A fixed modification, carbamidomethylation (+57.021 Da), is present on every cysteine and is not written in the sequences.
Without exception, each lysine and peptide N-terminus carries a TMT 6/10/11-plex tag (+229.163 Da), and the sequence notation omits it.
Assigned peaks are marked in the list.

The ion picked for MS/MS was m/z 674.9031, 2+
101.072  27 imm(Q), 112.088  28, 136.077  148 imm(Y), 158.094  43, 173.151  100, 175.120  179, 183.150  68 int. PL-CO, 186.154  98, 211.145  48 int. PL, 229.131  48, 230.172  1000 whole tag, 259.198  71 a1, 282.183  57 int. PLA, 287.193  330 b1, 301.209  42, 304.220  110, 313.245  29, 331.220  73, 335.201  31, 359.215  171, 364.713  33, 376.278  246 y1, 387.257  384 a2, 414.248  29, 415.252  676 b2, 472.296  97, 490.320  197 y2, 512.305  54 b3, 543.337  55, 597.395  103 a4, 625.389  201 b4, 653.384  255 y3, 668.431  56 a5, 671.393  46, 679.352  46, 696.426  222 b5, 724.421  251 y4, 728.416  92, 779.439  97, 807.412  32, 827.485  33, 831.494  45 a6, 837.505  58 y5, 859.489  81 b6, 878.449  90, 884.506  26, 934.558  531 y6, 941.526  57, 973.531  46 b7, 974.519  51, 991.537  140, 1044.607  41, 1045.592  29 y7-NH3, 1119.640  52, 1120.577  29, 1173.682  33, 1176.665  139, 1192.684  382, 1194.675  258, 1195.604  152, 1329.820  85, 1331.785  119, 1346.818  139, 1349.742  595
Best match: GQPLAYNK, probability 0.99

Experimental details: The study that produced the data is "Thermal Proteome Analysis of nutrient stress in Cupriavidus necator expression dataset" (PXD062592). Taxon: Cupriavidus necator H16. Peptides were generated by digestion with trypsin. Data were collected on Q Exactive. Peaks come from MaxQuant's processed lists, in which most multiply charged fragments are given as 1+.